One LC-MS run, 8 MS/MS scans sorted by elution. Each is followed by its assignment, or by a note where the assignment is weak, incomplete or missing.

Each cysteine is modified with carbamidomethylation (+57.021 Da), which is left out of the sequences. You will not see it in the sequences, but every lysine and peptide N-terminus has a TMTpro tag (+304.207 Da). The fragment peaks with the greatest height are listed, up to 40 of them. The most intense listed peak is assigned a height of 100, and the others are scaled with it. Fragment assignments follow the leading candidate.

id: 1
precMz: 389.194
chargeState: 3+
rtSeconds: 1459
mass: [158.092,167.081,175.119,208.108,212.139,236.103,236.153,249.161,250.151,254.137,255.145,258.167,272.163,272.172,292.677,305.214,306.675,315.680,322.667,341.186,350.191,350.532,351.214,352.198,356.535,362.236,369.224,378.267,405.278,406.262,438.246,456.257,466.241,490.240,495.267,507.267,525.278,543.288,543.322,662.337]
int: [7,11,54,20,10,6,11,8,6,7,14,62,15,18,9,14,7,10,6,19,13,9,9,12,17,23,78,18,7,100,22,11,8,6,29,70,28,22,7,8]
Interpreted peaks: {"y1 +R": 175.119, "y2 +P": 272.172, "y3 +P": 369.224, "b1 +T": 406.262, "b2 +H": 543.322, "b2 2+": 272.163, "b3 2+ +S": 315.680, "y1-NH3": 158.092, "y2-NH3": 255.145, "y3-H2O": 351.214, "y3-NH3": 352.198, "y4-H3PO4": 438.246, "y5-H3PO4": 525.278, "y6-H3PO4": 662.337, "b3-H2O 2+": 306.675, "b4-H3PO4 2+": 350.191, "a1": 378.267, "parent-H3PO4 3+": 356.535, "tag ion": 305.214}
Match: THSS[Phospho]PPR (confidence 0.60); THS[Phospho]SPPR (confidence 0.40)

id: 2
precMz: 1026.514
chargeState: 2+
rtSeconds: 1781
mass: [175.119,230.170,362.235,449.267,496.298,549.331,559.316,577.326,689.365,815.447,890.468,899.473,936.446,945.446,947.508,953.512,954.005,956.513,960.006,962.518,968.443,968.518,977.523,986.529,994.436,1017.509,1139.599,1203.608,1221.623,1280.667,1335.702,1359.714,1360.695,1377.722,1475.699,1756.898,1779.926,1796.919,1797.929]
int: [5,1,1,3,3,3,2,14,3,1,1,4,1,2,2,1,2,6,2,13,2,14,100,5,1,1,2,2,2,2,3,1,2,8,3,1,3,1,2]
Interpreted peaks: {"y1 +R": 175.119, "y13": 1475.699, "b1 +G": 362.235, "b2 +S": 449.267, "b3 +Q": 577.326, "b9": 1139.599, "y7-H3PO4": 815.447, "y12-H3PO4": 1280.667, "y13-H3PO4": 1377.722, "y13-H3PO4 2+": 689.365, "b3-H2O": 559.316, "b15-H3PO4": 1779.926, "b15-H3PO4 2+": 890.468, "a3": 549.331, "parent-H3PO4 2+": 977.523, "parent-H2O 2+": 1017.509}
Match: GSQPPPAAESQSS[Phospho]LRR (confidence 0.35); GSQPPPAAESQS[Phospho]SLRR (confidence 0.30); GSQPPPAAES[Phospho]QSSLRR (confidence 0.25)

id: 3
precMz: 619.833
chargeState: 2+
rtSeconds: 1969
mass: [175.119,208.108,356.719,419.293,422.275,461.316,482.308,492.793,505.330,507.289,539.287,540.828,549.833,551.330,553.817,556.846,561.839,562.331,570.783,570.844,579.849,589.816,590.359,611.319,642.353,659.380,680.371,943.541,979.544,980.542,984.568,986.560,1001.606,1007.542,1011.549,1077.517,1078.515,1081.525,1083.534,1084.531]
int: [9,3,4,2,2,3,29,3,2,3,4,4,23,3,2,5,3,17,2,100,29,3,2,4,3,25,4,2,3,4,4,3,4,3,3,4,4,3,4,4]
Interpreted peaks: none made
Match: unknown

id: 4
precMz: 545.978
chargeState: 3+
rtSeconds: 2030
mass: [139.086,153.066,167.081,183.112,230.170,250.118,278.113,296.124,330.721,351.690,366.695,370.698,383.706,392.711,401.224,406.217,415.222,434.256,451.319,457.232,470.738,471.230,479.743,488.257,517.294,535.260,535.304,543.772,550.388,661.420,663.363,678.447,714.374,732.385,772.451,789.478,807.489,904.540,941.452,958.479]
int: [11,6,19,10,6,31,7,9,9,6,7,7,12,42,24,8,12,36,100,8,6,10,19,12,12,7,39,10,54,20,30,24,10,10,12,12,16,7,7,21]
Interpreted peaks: {"y1 +K": 451.319, "y2 +V": 550.388, "b1 +E": 434.256, "b2 +T": 535.304, "b7 2+": 543.772, "b2-H2O": 517.294}
Match: ETAHDLDVK (confidence 0.60)

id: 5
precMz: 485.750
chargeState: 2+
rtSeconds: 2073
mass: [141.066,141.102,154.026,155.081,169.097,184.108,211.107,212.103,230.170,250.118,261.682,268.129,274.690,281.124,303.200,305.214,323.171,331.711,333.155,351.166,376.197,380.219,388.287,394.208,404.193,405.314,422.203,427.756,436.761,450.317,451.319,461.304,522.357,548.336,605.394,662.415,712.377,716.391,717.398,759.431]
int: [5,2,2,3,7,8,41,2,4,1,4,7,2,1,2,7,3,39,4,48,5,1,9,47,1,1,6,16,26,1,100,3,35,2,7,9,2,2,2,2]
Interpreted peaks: none made
Match: unidentified

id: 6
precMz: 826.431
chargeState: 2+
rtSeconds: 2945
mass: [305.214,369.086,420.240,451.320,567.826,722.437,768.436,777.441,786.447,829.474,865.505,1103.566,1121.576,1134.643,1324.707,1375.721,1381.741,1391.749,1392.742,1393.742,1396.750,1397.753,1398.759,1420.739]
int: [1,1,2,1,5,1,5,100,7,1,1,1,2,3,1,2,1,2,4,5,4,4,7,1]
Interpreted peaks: {"y1 +K": 451.320, "y4 +REE": 865.505, "b1 +D": 420.240, "y7-H3PO4": 1134.643, "y7-H3PO4 2+": 567.826, "b7-H3PO4": 1103.566, "parent-H3PO4 2+": 777.441, "tag ion": 305.214}
Match: DS[Phospho]ISREEK (confidence 0.35); DSIS[Phospho]REEK (confidence 0.30)

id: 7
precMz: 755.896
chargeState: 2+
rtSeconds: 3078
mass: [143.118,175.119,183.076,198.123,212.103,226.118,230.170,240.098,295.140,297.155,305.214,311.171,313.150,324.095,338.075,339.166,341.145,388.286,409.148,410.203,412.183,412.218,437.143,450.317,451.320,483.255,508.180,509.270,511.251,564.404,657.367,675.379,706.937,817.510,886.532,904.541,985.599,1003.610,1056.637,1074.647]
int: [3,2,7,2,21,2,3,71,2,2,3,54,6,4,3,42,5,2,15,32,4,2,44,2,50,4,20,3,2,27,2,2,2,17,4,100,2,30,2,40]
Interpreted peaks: none made
Match: unidentified

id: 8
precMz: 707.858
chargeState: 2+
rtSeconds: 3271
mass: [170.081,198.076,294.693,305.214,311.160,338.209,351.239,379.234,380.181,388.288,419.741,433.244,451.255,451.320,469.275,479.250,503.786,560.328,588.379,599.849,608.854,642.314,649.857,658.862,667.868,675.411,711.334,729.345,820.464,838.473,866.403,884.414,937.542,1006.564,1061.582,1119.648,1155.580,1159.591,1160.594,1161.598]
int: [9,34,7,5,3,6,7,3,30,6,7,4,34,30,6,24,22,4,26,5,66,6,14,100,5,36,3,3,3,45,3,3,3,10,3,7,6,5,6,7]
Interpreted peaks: none made
Match: unidentified

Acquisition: Organism: Homo sapiens. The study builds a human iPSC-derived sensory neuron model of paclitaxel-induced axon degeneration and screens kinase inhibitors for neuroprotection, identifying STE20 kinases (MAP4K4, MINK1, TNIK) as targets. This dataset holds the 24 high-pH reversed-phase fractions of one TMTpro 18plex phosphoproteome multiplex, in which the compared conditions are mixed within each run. Sample details: run type: fraction series; extract: Fe-NTA phosphopeptide enrichment; fraction: 9. Peptides were produced with trypsin as the protease. Acquisition details: instrument Orbitrap Ascend, fragmentation HCD.